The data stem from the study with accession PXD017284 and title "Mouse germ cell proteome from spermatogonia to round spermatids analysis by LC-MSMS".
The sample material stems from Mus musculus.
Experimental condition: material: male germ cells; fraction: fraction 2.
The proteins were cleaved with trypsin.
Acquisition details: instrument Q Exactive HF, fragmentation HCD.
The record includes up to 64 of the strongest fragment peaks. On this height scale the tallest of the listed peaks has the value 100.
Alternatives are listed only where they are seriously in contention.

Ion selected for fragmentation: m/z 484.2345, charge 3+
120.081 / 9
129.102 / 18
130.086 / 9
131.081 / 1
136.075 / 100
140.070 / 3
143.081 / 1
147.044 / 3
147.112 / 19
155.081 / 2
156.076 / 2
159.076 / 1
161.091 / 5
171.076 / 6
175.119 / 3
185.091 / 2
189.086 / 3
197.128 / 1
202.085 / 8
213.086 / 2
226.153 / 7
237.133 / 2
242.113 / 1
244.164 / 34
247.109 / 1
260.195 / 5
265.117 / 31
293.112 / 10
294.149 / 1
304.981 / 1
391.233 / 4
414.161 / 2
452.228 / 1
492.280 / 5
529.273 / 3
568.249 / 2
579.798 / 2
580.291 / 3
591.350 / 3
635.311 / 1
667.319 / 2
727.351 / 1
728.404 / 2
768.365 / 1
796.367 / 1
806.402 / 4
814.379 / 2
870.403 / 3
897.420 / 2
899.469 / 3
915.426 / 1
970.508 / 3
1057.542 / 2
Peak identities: y(1)+ +K at 147.11, y(2)+ +P at 244.16, y(3)+ +F at 391.23, y(4)+ +T at 492.28, y(5)+ +V at 591.35, y(6)+ +H at 728.40, y(8)+ +GN at 899.47, y(9)+ +A at 970.51, y(10)+ +S at 1057.54, y(10)++ at 529.27, y(11)++ +T at 579.80, b(2)+ +YE at 293.11, y(1)-H2O+ at 129.10, y(1)-NH3+ at 130.09, y(2)-H2O+ at 226.15, y(12)-H2O++ at 635.31, a(2)+ at 265.12, int(SA-CO) at 131.08, int(SA) at 159.08, int(TS-CO) at 161.09, int(TS-H2O) at 171.08, int(TS) at 189.09, int(HV) at 237.13, imm(F) at 120.08, imm(Y) at 136.08
Interpretation: YETSAGNHVTFPK (0.99)
PTMs: none
Elemental formula: C65H95N17O21
Mass error: -4.9 ppm
Share of listed intensity explained: 81%
Bond coverage: 10 of 12
Order not fixed by the main ion series: Y1-E2, G6-N7